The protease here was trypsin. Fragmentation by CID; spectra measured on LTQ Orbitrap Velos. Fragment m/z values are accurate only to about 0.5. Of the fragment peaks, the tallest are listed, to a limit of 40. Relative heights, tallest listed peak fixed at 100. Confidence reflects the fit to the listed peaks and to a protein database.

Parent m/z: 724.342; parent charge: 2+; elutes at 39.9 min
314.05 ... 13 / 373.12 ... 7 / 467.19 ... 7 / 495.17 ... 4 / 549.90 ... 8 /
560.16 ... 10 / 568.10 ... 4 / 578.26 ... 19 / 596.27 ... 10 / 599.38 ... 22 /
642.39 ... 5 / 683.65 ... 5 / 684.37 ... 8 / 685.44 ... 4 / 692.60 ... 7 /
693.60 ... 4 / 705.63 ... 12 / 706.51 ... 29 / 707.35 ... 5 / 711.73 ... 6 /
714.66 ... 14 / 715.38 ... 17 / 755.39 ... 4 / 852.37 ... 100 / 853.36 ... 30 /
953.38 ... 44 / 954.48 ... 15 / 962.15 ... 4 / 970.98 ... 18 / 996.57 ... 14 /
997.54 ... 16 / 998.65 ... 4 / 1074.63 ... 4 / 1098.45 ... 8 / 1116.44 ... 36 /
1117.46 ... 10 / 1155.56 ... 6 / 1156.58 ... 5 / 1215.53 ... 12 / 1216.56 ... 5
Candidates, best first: {"MTVYTPAGYETSK": "very high, 99%"}
Modified residues: none
Monoisotopic mass: 1446.6701 Da
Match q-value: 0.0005
Residues the ladder does not order: M1-T2, G8-K13
Assignments:
684.37: y6+
755.39: y7+
852.37: y8+
953.38: y9+
1116.44: y10+
1215.53: y11+
495.17: b4+
596.27: b5+
1098.45: y10-H2O+
549.90: y10-H2O++
599.38: y11-H2O++
314.05: b3-H2O+
578.26: b5-H2O+
467.19: a4+
568.10: a5+
715.38: p-H2O++
685.44: y6+ isotope
853.36: y8+ isotope
954.48: y9+ isotope
1117.46: y10+ isotope
1216.56: y11+ isotope